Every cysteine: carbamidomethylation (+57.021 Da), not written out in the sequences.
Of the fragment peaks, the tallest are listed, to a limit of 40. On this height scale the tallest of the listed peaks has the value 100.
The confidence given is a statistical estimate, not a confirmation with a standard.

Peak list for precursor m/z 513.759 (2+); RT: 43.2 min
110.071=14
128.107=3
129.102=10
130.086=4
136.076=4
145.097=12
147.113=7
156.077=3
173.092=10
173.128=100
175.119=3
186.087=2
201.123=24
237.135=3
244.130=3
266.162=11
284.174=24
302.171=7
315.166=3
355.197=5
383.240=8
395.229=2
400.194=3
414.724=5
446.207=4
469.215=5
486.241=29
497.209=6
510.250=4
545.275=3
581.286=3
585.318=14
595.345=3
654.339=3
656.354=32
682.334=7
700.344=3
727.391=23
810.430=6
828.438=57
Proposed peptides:
1. ESGSATVTFK, likely
Fragment ions: 129.102 [y1-H2O], 130.086 [y1-NH3], 147.113 [y1], 395.229 [y3], 595.345 [y5], 810.430 [y8]

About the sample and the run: Proteins were digested with trypsin. Instrument used: Orbitrap Exploris 480. Fragmentation used: HCD.